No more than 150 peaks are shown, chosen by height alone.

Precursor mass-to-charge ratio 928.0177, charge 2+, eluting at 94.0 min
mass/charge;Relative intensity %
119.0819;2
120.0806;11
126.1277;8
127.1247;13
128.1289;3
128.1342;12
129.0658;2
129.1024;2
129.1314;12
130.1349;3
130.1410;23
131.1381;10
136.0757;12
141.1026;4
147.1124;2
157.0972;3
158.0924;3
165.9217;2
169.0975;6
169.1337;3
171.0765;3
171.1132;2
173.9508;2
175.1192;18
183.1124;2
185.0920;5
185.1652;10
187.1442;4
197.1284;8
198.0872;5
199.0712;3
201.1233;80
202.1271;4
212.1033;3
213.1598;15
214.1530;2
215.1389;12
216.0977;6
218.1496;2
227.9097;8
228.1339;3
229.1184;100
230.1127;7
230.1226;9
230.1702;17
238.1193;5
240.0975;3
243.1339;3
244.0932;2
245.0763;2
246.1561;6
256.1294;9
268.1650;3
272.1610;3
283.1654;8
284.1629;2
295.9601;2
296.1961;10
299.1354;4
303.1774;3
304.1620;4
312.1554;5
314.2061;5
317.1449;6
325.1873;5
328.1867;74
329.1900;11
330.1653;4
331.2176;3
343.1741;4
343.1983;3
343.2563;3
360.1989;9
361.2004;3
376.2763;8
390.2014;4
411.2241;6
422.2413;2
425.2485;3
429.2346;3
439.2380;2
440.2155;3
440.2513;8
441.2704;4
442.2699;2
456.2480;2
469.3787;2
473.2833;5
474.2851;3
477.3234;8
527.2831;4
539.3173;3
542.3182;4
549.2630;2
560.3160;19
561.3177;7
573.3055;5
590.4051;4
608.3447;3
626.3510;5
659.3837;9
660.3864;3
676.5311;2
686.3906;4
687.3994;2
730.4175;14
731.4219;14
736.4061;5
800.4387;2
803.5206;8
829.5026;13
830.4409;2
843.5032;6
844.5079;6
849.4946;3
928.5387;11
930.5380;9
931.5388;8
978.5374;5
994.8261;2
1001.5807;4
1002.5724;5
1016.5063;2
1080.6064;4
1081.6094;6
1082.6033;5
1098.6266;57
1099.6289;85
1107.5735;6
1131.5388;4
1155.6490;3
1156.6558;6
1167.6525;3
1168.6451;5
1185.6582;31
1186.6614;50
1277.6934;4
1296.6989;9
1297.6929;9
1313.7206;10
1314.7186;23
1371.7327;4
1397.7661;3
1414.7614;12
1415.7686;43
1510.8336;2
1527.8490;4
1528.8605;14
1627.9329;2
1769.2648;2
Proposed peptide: DIVLTQSPASLAVSLGQR
Match probability: 99%
Molecular formula: C80H139N23O27
Calculated mass: 1854.0211 Da
Precursor mass error: -0.1 ppm
Matched intensity: 60%
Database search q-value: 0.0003
Residues the ladder does not order: D1-I2
Interpreted peaks: 126.1277 is reporter ion; 127.1247 is reporter ion; 128.1289 is reporter ion; 128.1342 is reporter ion; 129.1314 is reporter ion; 130.1349 is reporter ion; 130.1410 is reporter ion; 131.1381 is reporter ion; 141.1026 is int PA-CO; 157.0972 is int SP-CO; 158.0924 is y1-NH3; 169.0975 is int PA; 171.1132 is int AV; 175.1192 is y1; 185.0920 is int SP; 185.1652 is int IV-CO; 187.1442 is int LT-CO; 197.1284 is int LT-H2O; 198.0872 is int QS-H2O; 201.1233 is a2; 202.1271 is a2 13C; 212.1033 is int TQ-H2O; 213.1598 is int IV; 215.1389 is int LT; 216.0977 is int QS; 229.1184 is b2; 230.1127 is int TQ; 230.1226 is b2 13C; 238.1193 is int SPA-H2O; 256.1294 is int SPA; 272.1610 is int ASL; 296.1961 is int VLT-H2O; 299.1354 is int TQS-H2O; 303.1774 is y2; 314.2061 is int VLT; 317.1449 is int TQS; 325.1873 is int LTQ-H2O; 328.1867 is b3; 329.1900 is b3 13C; 343.1741 is y3-NH3; 343.1983 is int LTQ; 360.1989 is y3; 361.2004 is y3 13C; 440.2513 is int PASLA; 441.2704 is b4; 442.2699 is b4 13C; 473.2833 is y4; 474.2851 is y4 13C; 539.3173 is int PASLAV; 542.3182 is b5; 560.3160 is y5; 561.3177 is y5 13C; 659.3837 is y6; 660.3864 is y6 13C; 730.4175 is y7; 843.5032 is y8; 844.5079 is y8 13C; 930.5380 is y9; 931.5388 is y9 13C; 1001.5807 is y10; 1080.6064 is y11-H2O; 1081.6094 is y11-NH3; 1082.6033 is y11-NH3 13C; 1098.6266 is y11; 1167.6525 is y12-H2O; 1185.6582 is y12; 1296.6989 is y13-NH3; 1297.6929 is y13-NH3 13C; 1313.7206 is y13; 1414.7614 is y14; 1510.8336 is y15-NH3; 1527.8490 is y15

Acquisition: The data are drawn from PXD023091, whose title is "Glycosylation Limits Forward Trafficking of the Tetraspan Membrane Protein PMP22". Sample origin: Homo sapiens. Sample conditions: strain: HEK293; material: cell lysate; treatment: anti-myc co-immunoprecipitation (PMP22 bait); extract: anti-myc immunoprecipitate; method: TMT 6-plex, MudPIT LC-MS/MS. Protein cleavage by trypsin. Ion dissociation was performed by HCD.